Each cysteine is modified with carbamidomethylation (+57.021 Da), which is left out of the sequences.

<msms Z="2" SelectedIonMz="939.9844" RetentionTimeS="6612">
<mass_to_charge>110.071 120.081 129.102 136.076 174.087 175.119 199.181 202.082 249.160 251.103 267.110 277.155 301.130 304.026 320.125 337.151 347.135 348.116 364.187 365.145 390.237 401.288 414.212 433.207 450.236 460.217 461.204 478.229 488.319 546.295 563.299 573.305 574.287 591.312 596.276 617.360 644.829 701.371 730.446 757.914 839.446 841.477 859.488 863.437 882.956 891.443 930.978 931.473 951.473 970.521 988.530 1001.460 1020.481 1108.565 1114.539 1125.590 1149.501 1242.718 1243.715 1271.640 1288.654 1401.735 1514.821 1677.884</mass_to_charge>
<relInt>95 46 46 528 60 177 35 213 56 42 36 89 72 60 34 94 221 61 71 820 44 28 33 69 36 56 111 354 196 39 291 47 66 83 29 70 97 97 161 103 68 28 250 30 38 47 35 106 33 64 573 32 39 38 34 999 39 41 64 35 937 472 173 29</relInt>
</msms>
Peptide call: NSYLLYHEELESLIR, probability 0.99
Cleavages seen: 13 of 14 | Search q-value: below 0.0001 | Measured neutral mass: 1877.954 Da
What each peak is:
ion	m/z
y1	175.119
y3	401.288
y4	488.319
y5	617.360
y6	730.446
y7	859.488
y8	988.530
y9	1125.590
y9^2	563.299
y10	1288.654
y10^2	644.829
y11	1401.735
y11^2	701.371
y12	1514.821
y12^2	757.914
y13	1677.884
y13^2	839.446
y14^2	882.956
b2	202.082
b3	365.145
b4	478.229
b5	591.312
b7	891.443
b8	1020.481
y7-18	841.477
y8-18	970.521
y9-17	1108.565
b3-18	347.135
b3-17	348.116
b4-18	460.217
b4-17	461.204
b5-18	573.305
b5-17	574.287
a2	174.087
a3	337.151
a4	450.236
a7	863.437
precursor-18^2	930.978
precursor-17^2	931.473
int YL-28	249.160
int SY	251.103
int HE	267.110
int YL	277.155
int YH	301.130
int SYL	364.187
int YLL	390.237
int LYH	414.212
Imm-H	110.071
Imm-Y	136.076

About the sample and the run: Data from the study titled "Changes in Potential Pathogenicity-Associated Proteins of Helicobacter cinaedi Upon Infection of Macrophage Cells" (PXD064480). The biological material was derived from Helicobacter cinaedi CCUG 18818 = ATCC BAA-847. Experimental condition: strain: ATCC BAA-847. Protease used: trypsin. The mass spectrometer was Q Exactive HF.